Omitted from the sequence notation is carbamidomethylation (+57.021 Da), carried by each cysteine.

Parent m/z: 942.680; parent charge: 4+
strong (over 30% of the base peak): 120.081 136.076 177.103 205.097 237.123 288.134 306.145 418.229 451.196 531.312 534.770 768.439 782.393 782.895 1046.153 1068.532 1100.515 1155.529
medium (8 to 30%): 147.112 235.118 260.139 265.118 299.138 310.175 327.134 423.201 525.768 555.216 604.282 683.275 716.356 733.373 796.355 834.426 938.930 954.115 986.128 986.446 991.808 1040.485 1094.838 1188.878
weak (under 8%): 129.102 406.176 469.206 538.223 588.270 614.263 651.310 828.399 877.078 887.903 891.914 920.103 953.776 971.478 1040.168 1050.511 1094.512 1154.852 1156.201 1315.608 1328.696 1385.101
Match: GFTYYYNTETGESRWEKPDDFIPHTSDLPSSK
Est. probability: 99%
Backbone bonds with an ion: 16 of 31
Protein: WW domain-binding protein 4 (WBP4, O75554)
Location: 177-208
Species: Homo sapiens
Measured neutral mass: 3766.691 Da
Stretches of unproven order: G1-F2, E9-K17, P18-D20, F21-I22, S26-D27, P29-S31
Peak annotations:
1068.53	y10
1100.52	y28³⁺
534.77	y10²⁺
306.15	b3
1046.15	y27³⁺
288.13	b3-H2O
531.31	y5
177.10	a2
136.08	immonium Y
418.23	y4
120.08	immonium F
205.10	b2
237.12	internal TY-CO
451.20	b4-H2O
525.77	y10-H2O²⁺
834.43	y8
299.14	internal YY-CO
991.81	y26³⁺
423.20	internal PHTS
327.13	internal YY
235.12	internal PH
954.12	y25³⁺ M+1
733.37	y7
265.12	internal TY
147.11	y1
953.78	y25³⁺
1154.85	y29³⁺
971.48	y9
469.21	b4
1328.70	y12
828.40	y15²⁺
588.27	internal PDDFI
651.31	internal PHTSDL
614.26	b5-H2O
129.10	y1-H2O
920.10	y24³⁺
538.22	internal PHTSD
1050.51	y10-H2O

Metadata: Sample organism: Homo sapiens. Ion dissociation was performed by HCD.